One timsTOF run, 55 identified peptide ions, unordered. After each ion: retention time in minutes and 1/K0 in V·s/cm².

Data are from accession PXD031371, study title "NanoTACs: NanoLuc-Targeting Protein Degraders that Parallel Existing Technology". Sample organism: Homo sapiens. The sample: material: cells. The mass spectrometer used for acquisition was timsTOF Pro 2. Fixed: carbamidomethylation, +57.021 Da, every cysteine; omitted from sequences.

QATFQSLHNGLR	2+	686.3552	47.3	0.989
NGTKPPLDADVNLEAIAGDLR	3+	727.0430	95.5	0.901
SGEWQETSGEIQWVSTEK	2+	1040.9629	83.9	1.147
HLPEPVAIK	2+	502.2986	47.3	0.847
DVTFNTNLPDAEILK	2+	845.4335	95.5	1.063
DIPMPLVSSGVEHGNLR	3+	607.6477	83.3	0.836
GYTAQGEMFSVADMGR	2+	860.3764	84.3	1.044
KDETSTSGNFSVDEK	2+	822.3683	38.9	1.002
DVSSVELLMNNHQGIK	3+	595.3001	77.2	0.835
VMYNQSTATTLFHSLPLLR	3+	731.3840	101.1	0.975
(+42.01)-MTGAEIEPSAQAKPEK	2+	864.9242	56.8	1.084
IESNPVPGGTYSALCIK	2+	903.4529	78.0	1.107
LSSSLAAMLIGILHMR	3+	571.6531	114.3	0.904
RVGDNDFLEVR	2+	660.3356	58.4	0.933
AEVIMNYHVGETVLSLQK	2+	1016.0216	88.1	1.200
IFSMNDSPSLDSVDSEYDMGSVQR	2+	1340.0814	94.6	1.285
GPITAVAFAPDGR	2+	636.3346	71.8	0.906
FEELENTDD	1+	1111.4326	56.0	1.480
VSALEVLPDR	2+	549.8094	69.0	0.854
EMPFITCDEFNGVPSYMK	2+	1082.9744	100.8	1.204
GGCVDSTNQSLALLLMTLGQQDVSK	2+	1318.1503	111.1	1.345
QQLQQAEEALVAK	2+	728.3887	63.6	1.059
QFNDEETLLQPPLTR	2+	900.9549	88.0	1.106
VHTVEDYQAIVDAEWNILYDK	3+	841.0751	107.0	0.959
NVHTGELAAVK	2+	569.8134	35.8	0.878
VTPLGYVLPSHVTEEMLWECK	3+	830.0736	102.3	0.958
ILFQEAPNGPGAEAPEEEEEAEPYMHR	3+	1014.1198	83.6	0.998
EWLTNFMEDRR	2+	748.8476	83.9	1.011
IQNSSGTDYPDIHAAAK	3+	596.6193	46.4	0.847
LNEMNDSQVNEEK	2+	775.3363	40.4	1.001
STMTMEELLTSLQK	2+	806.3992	101.3	1.041
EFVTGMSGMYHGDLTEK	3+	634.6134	74.4	0.893
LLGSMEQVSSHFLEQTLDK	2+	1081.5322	98.4	1.290
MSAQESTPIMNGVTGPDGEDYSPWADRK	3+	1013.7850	86.7	0.991
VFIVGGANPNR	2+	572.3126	53.4	0.892
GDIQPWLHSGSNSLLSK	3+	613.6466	77.1	0.803
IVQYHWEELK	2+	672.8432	62.8	0.992
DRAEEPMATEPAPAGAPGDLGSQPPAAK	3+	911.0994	64.8	0.967
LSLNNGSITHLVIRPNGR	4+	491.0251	71.1	0.792
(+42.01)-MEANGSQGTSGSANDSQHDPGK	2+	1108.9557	38.2	1.172
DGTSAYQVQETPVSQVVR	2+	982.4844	73.8	1.120
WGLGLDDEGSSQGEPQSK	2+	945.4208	71.5	1.079
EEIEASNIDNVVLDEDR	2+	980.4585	86.0	1.112
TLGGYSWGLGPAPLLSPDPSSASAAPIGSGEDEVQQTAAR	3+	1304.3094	105.7	1.158
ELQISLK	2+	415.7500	53.9	0.778
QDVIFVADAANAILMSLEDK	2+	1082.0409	118.1	1.253
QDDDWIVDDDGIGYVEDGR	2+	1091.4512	96.5	1.166
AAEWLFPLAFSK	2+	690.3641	107.6	0.956
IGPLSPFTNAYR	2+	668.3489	82.5	0.976
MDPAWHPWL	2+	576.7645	94.4	0.857
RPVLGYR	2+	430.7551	34.0	0.752
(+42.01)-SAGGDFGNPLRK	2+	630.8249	57.7	0.945
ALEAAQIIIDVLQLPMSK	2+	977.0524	118.7	1.159
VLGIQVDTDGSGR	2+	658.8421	63.8	0.933
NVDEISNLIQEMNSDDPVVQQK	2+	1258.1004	105.6	1.269